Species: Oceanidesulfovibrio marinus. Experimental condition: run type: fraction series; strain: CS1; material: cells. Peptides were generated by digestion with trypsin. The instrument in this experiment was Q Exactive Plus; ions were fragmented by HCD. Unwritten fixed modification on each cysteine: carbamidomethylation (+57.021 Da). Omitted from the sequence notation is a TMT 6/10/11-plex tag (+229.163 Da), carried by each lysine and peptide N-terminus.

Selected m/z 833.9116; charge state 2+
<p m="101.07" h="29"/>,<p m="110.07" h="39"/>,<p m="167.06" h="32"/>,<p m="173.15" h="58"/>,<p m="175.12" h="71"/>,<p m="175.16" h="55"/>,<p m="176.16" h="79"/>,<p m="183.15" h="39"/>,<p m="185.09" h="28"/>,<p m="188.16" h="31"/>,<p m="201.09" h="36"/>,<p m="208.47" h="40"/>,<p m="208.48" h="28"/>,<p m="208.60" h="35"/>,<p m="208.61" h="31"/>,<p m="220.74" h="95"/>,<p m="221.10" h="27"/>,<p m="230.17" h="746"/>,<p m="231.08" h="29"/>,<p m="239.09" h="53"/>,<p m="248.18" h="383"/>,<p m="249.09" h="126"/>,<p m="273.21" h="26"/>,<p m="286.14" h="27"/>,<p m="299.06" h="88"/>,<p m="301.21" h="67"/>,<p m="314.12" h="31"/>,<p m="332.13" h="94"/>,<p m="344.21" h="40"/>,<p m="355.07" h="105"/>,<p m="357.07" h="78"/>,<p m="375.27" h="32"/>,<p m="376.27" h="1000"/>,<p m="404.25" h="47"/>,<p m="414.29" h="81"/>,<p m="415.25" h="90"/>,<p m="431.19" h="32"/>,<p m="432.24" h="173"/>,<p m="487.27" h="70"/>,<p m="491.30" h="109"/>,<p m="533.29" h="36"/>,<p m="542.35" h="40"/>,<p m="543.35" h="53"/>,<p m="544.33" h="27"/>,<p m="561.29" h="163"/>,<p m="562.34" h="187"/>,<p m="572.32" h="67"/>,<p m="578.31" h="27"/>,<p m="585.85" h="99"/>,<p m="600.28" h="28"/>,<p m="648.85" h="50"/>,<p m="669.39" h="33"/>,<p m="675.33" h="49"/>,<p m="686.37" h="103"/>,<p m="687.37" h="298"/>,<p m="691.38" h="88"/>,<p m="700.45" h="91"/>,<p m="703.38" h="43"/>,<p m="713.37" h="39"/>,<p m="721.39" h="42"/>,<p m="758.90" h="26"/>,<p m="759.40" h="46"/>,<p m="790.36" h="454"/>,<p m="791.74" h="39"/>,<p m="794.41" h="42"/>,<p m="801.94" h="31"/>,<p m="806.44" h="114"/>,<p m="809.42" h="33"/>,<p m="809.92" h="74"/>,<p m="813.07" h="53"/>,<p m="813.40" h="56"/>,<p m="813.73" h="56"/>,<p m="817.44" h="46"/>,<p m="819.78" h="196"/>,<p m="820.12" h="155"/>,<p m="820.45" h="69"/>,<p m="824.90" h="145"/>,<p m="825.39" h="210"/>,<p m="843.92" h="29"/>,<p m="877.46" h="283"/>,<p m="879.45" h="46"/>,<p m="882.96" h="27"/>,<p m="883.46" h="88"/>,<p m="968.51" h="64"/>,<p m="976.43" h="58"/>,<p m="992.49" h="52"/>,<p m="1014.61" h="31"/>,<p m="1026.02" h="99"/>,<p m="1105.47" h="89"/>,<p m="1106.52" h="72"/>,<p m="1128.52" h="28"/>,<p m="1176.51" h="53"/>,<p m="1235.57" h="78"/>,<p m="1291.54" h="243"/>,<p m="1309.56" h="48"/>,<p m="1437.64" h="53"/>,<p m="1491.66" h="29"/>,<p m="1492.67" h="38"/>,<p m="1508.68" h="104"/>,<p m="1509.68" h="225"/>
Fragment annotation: 230.17: whole tag; 376.27: y1; 404.25: a1; 432.24: b1; 491.30: y2; 533.29: a2; 544.33: y3-H2O; 561.29: b2; 562.34: y3; 675.33: b3; 691.38: y4; 790.36: b4; 824.90: parent-H2O(2+); 825.39: parent-NH3(2+); 877.46: y5; 976.43: b5; 992.49: y6; 1105.47: b6; 1176.51: b7; 1235.57: y8; 1291.54: b8
Interpretation: W[Oxidation]ENDWEADK - very likely
PTMs: oxidation on W1
Formula: C69[13C]8H109N15[15N]2O24
Error: +2.8 ppm
Bonds covered: 8 of 8
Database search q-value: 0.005
Residues whose order the peaks leave open: none